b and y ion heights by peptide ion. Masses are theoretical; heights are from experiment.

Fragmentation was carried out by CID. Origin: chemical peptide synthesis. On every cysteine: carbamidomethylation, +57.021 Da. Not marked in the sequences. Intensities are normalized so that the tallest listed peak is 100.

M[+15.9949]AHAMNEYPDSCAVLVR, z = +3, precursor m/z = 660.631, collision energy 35
274.187: 4.00 y2
359.207: 2.00 y6^2
387.271: 18.01 y3
401.155: 5.00 b7^2
402.723: 2.00 y7^2
460.237: 7.00 y8^2
482.686: 42.99 b8^2
486.340: 13.00 y4
508.763: 100.00 y9^2
531.213: 4.00 b9^2
557.377: 13.00 y5
558.216: 4.00 b5
588.726: 4.00 b10^2
590.295: 11.00 y10^2
632.242: 15.00 b11^2
672.259: 3.00 b6
712.257: 8.00 b12^2
717.408: 8.00 y6
747.776: 13.00 b13^2
797.310: 26.00 b14^2
801.302: 13.00 b7
804.440: 8.00 y7
853.852: 15.00 b15^2
903.386: 20.00 b16^2
919.467: 5.00 y8
964.365: 50.98 b8
1016.519: 47.00 y9
1176.445: 2.00 b10
1179.583: 1.00 y10

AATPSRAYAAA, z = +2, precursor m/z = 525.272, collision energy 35
161.092: 3.00 y2
232.129: 4.00 y3
244.129: 9.00 b3
395.193: 4.00 y4
403.711: 32.01 y8^2
409.711: 2.00 b8^2
428.214: 1.00 b5
445.230: 24.00 b9^2
454.235: 34.01 y9^2
466.230: 17.00 y5
480.749: 100.00 b10^2
489.754: 3.00 y10^2
584.315: 1.00 b6
655.352: 3.00 b7
806.416: 25.00 y8
818.416: 13.00 b8
889.453: 17.00 b9
907.463: 3.00 y9

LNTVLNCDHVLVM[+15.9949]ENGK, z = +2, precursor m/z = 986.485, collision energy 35
318.177: 13.33 y3
447.220: 13.33 y4
453.242: 13.33 y8^2
541.334: 13.33 b5
579.285: 20.00 y10^2
594.255: 53.32 y5
659.300: 26.66 y11^2
693.324: 39.99 y6
716.321: 33.33 y12^2
763.379: 13.33 b13^2
772.863: 33.33 y13^2
806.408: 93.31 y7
815.408: 20.00 b7
822.398: 53.32 y14^2
827.900: 6.67 b14^2
872.921: 53.32 y15^2
884.921: 6.67 b15^2
905.476: 26.66 y8
913.432: 13.33 b16^2
929.943: 26.66 y16^2
930.435: 46.66 b8
1042.535: 20.00 y9
1067.494: 33.33 b9
1157.562: 13.33 y10
1166.562: 39.99 b10
1279.646: 33.33 b11
1317.593: 20.00 y11
1378.715: 100.00 b12
1431.635: 46.66 y12
1525.750: 20.00 b13
1544.720: 20.00 y13
1768.836: 6.67 b15

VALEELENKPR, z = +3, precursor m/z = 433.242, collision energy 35
171.113: 6.00 b2
378.722: 2.00 y6^2
443.243: 2.00 y7^2
507.764: 11.00 y8^2
564.306: 100.00 y9^2
599.825: 29.00 y10^2

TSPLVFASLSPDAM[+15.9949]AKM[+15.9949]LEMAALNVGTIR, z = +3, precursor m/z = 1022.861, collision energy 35
389.251: 9.00 y3
399.224: 2.00 b4
446.272: 10.00 y4
457.775: 1.00 y9^2
498.292: 6.00 b5
545.341: 6.00 y5
587.816: 16.00 y11^2
644.358: 2.00 y12^2
645.361: 5.00 b6
659.383: 27.00 y6
716.398: 7.00 b7
717.876: 3.00 y13^2
772.468: 32.01 y7
781.923: 3.00 y14^2
803.430: 4.00 b8
816.919: 6.00 b16^2
817.442: 6.00 y15^2
843.505: 32.01 y8
890.960: 18.99 y16^2
914.542: 26.00 y9
916.514: 13.00 b9
926.478: 14.00 y17^2
946.978: 15.00 b18^2
983.992: 7.00 y18^2
1003.546: 13.00 b10
1011.500: 3.00 b19^2
1032.518: 10.00 y19^2
1045.582: 27.00 y10
1076.034: 100.00 y20^2
1077.020: 26.00 b20^2
1100.599: 6.00 b11
1112.539: 12.00 b21^2
1132.576: 37.01 y21^2
1148.057: 6.00 b22^2
1174.625: 48.00 y11
1176.092: 47.00 y22^2
1204.599: 15.00 b23^2
1211.611: 38.99 y23^2
1215.626: 2.00 b12
1261.621: 9.00 b24^2
1285.145: 81.98 y24^2
1287.709: 12.00 y12
1311.155: 11.00 b25^2
1334.679: 18.01 y25^2
1339.666: 22.00 b26^2
1390.189: 5.00 b27^2
1391.221: 5.00 y26^2
1433.698: 2.00 b14
1434.744: 4.00 y13
1439.747: 5.00 y27^2
1446.731: 5.00 b28^2
1504.735: 2.00 b15
1632.830: 1.00 b16
1633.876: 1.00 y15
1780.912: 1.00 y16
1892.950: 3.00 b18

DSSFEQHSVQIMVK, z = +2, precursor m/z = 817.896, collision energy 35
246.181: 2.00 y2
377.222: 18.01 y3
437.167: 2.00 b4
471.265: 1.00 y8^2
490.306: 11.00 y4
509.217: 2.00 b9^2
535.295: 3.00 y9^2
566.209: 6.00 b5
573.247: 10.00 b10^2
618.364: 14.00 y5
629.789: 24.00 b11^2
673.350: 14.00 y11^2
694.268: 8.00 b6
695.309: 15.00 b12^2
717.433: 39.99 y6
744.843: 8.00 b13^2
760.382: 100.00 y13^2
804.465: 46.00 y7
831.327: 9.00 b7
918.359: 10.00 b8
941.524: 42.99 y8
1017.427: 13.00 b9
1069.582: 18.99 y9
1145.486: 18.99 b10
1198.625: 13.00 y10
1258.570: 26.00 b11
1345.693: 3.00 y11
1389.610: 18.01 b12
1488.679: 21.00 b13

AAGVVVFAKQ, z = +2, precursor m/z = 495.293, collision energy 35
143.081: 1.00 b2
147.076: 15.00 y1
200.103: 7.00 b3
275.171: 14.00 y2
299.171: 32.01 b4
346.208: 12.00 y3
395.745: 2.00 y7^2
398.240: 35.01 b5
422.258: 4.00 b9^2
424.255: 4.00 y8^2
459.774: 1.00 y9^2
592.345: 47.00 y5
644.377: 12.00 b7
691.414: 75.98 y6
715.414: 29.00 b8
790.482: 1.00 y7
843.509: 100.00 b9
847.504: 14.00 y8

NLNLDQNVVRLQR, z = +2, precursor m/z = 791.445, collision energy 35
303.178: 2.00 y2
342.177: 2.00 b3
416.262: 4.00 y3
455.261: 2.00 b4
506.804: 100.00 y8^2
564.318: 3.00 y9^2
570.288: 2.00 b5
620.860: 3.00 y10^2
677.881: 3.00 y11^2
734.423: 3.00 y12^2
770.500: 3.00 y6
1012.601: 4.00 y8
1166.628: 3.00 b10
1279.712: 2.00 b11
1407.770: 7.00 b12

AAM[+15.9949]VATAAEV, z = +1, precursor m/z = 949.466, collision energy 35
460.222: 3.00 b5
490.251: 2.00 y5
561.270: 7.00 b6
632.307: 20.00 b7
660.356: 2.00 y7
703.344: 40.99 b8
832.387: 100.00 b9
878.429: 2.00 y9

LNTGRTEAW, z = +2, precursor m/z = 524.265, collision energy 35
205.097: 47.36 y1
228.134: 28.96 b2
276.134: 26.32 y2
329.182: 7.89 b3
410.701: 5.26 y7^2
422.220: 10.53 b8^2
467.723: 7.89 y8^2
506.225: 34.20 y4
542.305: 5.26 b5
643.352: 2.63 b6
662.326: 2.63 y5
719.347: 26.32 y6
772.395: 34.20 b7
820.395: 76.32 y7
843.432: 100.00 b8
934.438: 7.89 y8

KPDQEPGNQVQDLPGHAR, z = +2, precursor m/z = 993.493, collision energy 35
341.182: 5.00 b3
383.215: 2.00 y3
440.236: 4.00 y4
469.241: 2.00 b4
537.289: 30.00 y5
560.797: 1.00 y10^2
598.283: 18.99 b5
646.329: 2.00 y12^2
650.373: 100.00 y6
695.336: 21.00 b6
725.352: 1.00 b13^2
752.357: 2.00 b7
759.376: 1.00 y14^2
765.400: 9.00 y7
773.878: 3.00 b14^2
823.406: 9.00 y15^2
866.400: 4.00 b8
870.919: 2.00 b16^2
880.919: 34.01 y16^2
893.459: 15.00 y8
906.437: 6.00 b17^2
929.446: 48.00 y17^2
1093.527: 7.00 b10
1120.586: 5.00 y10
1221.586: 3.00 b11
1234.629: 3.00 y11
1291.650: 3.00 y12
1336.613: 58.98 b12
1388.703: 54.98 y13
1449.697: 15.00 b13
1517.745: 5.00 y14
1645.804: 14.00 y15
1740.830: 2.00 b16
1760.831: 4.00 y16
1811.867: 3.00 b17